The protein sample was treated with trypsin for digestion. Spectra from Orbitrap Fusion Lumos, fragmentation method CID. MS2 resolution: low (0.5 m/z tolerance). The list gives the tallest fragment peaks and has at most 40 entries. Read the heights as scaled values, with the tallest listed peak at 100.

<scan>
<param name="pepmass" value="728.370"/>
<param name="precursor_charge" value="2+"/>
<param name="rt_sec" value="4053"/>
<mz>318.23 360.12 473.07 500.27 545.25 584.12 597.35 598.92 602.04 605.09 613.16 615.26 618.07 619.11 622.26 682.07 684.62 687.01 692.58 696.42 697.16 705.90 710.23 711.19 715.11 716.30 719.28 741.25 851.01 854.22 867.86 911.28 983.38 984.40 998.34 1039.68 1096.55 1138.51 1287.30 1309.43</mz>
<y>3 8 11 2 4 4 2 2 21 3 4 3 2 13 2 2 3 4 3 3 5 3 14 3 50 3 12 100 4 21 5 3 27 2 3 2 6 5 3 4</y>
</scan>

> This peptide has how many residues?
It has 13 residues.

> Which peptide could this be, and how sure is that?
DDEIEIPVQVNGK, probability 99%

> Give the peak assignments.
ion	m/z
y7	741.25
b6	715.11
y9	983.38
y8	854.22
b5	602.04
prec-H2O++	719.28
b4	473.07
y10	1096.55
b10	1138.51
b6-H2O	697.16
b5-H2O	584.12
y5	545.25
y11++	613.16
b12	1309.43
b8	911.28
b6 13C	716.30
y9 13C	984.40

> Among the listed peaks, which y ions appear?
y5, y7, y8, y9, y10 and y11.

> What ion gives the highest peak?
It is y7 at m/z 741.25: the last 7 residues (PVQVNGK), charge 1+.

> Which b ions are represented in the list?
b4, b5, b6, b8, b10 and b12.